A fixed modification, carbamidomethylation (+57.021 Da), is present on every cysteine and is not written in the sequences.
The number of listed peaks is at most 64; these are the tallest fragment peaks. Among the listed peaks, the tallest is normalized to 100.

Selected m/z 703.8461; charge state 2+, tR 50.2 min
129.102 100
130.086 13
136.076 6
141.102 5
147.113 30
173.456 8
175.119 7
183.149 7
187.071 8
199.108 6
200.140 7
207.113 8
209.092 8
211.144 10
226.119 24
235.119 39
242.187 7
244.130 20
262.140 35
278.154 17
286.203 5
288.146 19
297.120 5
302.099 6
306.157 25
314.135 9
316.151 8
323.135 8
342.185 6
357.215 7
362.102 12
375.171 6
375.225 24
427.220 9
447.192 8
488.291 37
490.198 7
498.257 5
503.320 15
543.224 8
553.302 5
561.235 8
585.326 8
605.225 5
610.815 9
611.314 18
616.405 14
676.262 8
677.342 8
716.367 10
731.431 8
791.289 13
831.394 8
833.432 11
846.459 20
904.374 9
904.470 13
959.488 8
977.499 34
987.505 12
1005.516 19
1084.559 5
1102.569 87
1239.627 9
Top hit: ADDKMDDIKLDK
Chance of being right: 99%
Modified residues: none
Chemical formula: C58H99N15O23S
Theoretical neutral mass: 1405.6759 Da
Precursor mass error: +1.2 ppm
Cleavages seen: 10 of 11
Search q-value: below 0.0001
Source protein: Elongation factor P (efp, Q8R5X5)
Labelled peaks:
y1-18 129.102
y1-17 130.086
y1 147.113
b2 187.071
y2-18 244.130
y2 262.140
b3 302.099
y3-18 357.215
internal MDD 362.102
internal DKM 375.171
y3 375.225
internal DDKM 490.198
y4 503.320
b5-18 543.224
y9^2 553.302
b5 561.235
y10^2 610.815
y5 616.405
b6 676.262
y6 731.431
b7 791.289
y7 846.459
b8 904.374
y8-18 959.488
y8 977.499

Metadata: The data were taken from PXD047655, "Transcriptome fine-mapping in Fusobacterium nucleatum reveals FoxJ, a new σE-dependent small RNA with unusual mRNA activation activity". This sample is of Fusobacterium nucleatum subsp. nucleatum ATCC 23726 origin. Experimental condition: strain: ATCC 23726; material: cells; genome: NZ_CP028109.1. The peptides come from proteins digested with trypsin. Instrument and fragmentation method: Orbitrap Fusion, HCD.